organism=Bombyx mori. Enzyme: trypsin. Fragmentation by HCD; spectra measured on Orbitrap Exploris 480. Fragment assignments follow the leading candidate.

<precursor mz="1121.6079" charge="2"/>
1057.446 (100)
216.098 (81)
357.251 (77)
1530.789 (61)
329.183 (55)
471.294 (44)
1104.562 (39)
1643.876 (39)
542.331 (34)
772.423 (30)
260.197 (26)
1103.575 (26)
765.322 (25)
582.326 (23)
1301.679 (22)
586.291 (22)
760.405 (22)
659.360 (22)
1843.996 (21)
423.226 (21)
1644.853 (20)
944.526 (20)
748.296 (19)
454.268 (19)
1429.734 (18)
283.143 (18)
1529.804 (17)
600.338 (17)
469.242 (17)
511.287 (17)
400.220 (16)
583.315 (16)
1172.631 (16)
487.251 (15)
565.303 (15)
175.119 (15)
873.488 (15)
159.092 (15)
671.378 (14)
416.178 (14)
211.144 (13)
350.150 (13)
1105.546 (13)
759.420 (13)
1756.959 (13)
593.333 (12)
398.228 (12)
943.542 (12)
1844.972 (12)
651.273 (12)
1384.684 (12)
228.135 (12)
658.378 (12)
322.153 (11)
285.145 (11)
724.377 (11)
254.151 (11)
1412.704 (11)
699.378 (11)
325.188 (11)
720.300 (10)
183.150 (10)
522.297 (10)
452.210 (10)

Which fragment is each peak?
mz,ion
216.098,b2+
260.197,y2+
329.183,b3+
400.220,b4+
469.242,b5-H2O+
487.251,b5+
582.326,b6-H2O+
583.315,b6-NH3+
600.338,b6+
658.378,y5+
759.420,y6+
943.542,y8+
1529.804,y13+

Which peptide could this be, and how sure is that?
TNLASLLTQEDIALTHFNLK, 0.99

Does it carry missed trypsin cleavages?
Zero.

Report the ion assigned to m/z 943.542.
m/z 943.542, ion y8+, the last 8 residues (ALTHFNLK), charge 1+.